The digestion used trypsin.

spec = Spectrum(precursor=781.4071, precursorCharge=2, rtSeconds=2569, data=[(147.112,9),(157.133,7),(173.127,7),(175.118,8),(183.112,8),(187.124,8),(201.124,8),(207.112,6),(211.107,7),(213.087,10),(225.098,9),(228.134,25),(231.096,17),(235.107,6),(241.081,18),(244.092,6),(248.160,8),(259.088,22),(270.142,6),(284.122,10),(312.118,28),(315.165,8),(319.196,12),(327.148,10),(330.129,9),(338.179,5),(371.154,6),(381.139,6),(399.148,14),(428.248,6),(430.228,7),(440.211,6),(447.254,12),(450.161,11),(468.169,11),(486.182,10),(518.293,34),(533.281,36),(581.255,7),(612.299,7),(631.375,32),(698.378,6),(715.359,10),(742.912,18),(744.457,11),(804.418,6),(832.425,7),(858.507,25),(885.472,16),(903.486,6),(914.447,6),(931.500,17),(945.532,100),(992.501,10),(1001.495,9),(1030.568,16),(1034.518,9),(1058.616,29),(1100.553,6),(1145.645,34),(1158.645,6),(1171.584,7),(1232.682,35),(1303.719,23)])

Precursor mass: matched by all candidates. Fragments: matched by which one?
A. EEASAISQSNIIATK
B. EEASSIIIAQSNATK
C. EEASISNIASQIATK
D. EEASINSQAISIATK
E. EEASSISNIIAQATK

Candidate E.

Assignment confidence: high
Fragment annotation: 147.112 y1, 173.127 internal-SI-CO, 183.112 internal-SI-H2O, 201.124 internal-SI, 228.134 internal-NI, 231.096 a2, 241.081 b2-H2O, 248.160 y2, 259.088 b2, 312.118 b3-H2O, 315.165 internal-ISN, 319.196 y3, 330.129 b3, 399.148 b4-H2O, 428.248 internal-ISNI, 430.228 y4-NH3, 447.254 y4, 486.182 b5-H2O, 518.293 y5, 631.375 y6, 744.457 y7, 858.507 y8, 945.532 y9, 1058.616 y10, 1145.645 y11, 1232.682 y12, 1303.719 y13